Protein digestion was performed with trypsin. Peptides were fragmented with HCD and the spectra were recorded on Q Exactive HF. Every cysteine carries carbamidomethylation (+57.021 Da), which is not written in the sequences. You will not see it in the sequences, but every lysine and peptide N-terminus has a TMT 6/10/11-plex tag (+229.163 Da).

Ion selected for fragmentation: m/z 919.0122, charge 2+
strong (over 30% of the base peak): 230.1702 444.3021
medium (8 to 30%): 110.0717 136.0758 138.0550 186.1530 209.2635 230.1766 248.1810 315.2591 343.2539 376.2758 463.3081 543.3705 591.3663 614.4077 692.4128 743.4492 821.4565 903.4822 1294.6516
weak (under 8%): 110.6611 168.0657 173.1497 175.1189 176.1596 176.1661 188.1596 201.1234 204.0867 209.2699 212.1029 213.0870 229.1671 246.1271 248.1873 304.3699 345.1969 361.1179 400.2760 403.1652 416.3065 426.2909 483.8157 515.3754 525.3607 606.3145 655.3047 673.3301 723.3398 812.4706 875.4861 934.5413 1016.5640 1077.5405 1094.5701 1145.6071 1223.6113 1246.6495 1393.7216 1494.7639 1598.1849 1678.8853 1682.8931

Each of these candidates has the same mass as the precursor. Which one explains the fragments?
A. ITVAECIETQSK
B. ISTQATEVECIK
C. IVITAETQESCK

A
Match counts for b and y ions: 20 for A, 3 for B and 3 for C.

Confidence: 99%
Assigned peaks:
| m/z | ion |
|---|---|
| 201.1234 | internal TV |
| 230.1702 | whole tag |
| 315.2591 | a1 |
| 343.2539 | b1 |
| 361.1179 | internal AEC |
| 376.2758 | y1 |
| 403.1652 | internal ECI |
| 416.3065 | a2 |
| 426.2909 | b2-H2O |
| 444.3021 | b2 |
| 463.3081 | y2 |
| 515.3754 | a3 |
| 525.3607 | b3-H2O |
| 543.3705 | b3 |
| 591.3663 | y3 |
| 614.4077 | b4 |
| 692.4128 | y4 |
| 743.4492 | b5 |
| 821.4565 | y5 |
| 875.4861 | a6 |
| 903.4822 | b6 |
| 934.5413 | y6 |
| 1016.5640 | b7 |
| 1077.5405 | y7-NH3 |
| 1094.5701 | y7 |
| 1145.6071 | b8 |
| 1223.6113 | y8 |
| 1246.6495 | b9 |
| 1294.6516 | y9 |
| 1393.7216 | y10 |
| 1494.7639 | y11 |